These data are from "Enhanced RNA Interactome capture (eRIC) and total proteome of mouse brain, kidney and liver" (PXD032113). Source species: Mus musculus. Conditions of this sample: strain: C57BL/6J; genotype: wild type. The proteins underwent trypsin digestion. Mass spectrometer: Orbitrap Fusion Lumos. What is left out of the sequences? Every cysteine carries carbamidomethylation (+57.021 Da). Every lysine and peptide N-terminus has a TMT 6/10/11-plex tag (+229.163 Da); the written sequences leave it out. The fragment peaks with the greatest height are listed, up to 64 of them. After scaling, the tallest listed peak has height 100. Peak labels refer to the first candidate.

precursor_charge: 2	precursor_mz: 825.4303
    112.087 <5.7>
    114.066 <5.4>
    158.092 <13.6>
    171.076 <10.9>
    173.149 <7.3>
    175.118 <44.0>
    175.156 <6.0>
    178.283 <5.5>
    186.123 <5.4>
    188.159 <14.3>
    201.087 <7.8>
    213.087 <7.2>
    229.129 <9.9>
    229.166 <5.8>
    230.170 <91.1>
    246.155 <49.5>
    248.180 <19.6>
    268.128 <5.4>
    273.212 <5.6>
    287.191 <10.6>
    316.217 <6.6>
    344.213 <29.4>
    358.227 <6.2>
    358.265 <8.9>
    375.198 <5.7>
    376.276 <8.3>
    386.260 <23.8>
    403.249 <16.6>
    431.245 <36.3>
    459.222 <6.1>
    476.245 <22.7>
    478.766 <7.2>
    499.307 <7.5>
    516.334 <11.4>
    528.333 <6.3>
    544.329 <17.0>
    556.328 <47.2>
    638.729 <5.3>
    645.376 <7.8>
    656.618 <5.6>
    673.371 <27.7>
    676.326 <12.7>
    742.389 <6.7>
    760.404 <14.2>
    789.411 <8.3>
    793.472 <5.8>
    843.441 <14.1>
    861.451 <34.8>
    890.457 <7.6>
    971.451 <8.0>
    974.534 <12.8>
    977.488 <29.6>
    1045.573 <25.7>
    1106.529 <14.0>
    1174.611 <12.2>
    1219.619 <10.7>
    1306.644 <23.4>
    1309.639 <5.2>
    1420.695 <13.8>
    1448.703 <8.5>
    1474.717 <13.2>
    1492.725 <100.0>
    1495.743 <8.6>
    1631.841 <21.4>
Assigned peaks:
mz,ion
175.118,y1 +R
246.155,y2 +A
375.198,y3 +E
476.245,y4 +T
676.326,y6 +AE
789.411,y7 +L
890.457,y8 +T
977.488,y9 +S
1106.529,y10 +E
1219.619,y11 +L
1306.644,y12 +S
344.213,b1 +N
431.245,b2 +S
544.329,b3 +L
673.371,b4 +E
760.404,b5 +S
861.451,b6 +T
974.534,b7 +L
1045.573,b8 +A
1174.611,b9 +E
158.092,y1-NH3
229.129,y2-NH3
459.222,y4-NH3
742.389,b5-H2O
843.441,b6-H2O
316.217,a1
403.249,a2
516.334,a3
645.376,a4
201.087,int(AE)
112.087,immonium R-NH3
230.170,tag ion
Top candidate: NSLESTLAETEAR (prob. 0.99)
Modifications: only the fixed ones
Theoretical neutral mass: 1648.8471 Da
Share of listed intensity explained: 60%
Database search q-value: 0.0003
From protein: Keratin, type I cuticular Ha6 (Krt36, B1AQ75)
Species: Mus musculus
Neutral mass: 1648.846 Da
Order not fixed by the main ion series: none